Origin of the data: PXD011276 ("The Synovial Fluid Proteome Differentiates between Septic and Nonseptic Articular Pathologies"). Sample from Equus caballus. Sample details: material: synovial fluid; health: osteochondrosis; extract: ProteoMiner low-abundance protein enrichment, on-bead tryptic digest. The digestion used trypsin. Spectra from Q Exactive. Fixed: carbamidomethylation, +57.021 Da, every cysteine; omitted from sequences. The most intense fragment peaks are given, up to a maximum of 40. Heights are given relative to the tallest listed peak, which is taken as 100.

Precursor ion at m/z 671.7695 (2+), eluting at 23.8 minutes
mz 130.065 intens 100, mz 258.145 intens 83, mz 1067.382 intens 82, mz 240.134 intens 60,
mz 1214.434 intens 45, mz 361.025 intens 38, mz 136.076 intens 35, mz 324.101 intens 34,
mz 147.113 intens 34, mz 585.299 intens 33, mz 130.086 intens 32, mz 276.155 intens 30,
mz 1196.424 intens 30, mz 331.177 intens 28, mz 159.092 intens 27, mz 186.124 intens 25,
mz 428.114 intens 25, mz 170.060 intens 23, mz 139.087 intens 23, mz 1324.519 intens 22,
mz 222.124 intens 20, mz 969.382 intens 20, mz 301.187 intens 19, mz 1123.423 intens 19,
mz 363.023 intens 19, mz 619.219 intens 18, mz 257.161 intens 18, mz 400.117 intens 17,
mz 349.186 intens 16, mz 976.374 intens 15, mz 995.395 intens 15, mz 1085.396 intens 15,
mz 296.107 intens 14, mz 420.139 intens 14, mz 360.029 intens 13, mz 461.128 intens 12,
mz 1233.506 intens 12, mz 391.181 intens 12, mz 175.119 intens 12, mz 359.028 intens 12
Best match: GKYCYELDEK, carrying a calcium ion in place of two protons (+37.947 Da) at an undetermined site
Chance of being right: 0.90
Peaks accounted for:
130.086  y1-NH3
136.076  imm. Y
147.113  y1
186.124  b2
258.145  y2-H2O
276.155  y2
331.177  b3-H2O
349.186  b3
391.181  y3
420.139  b6 2+
1067.382  b8
1196.424  b9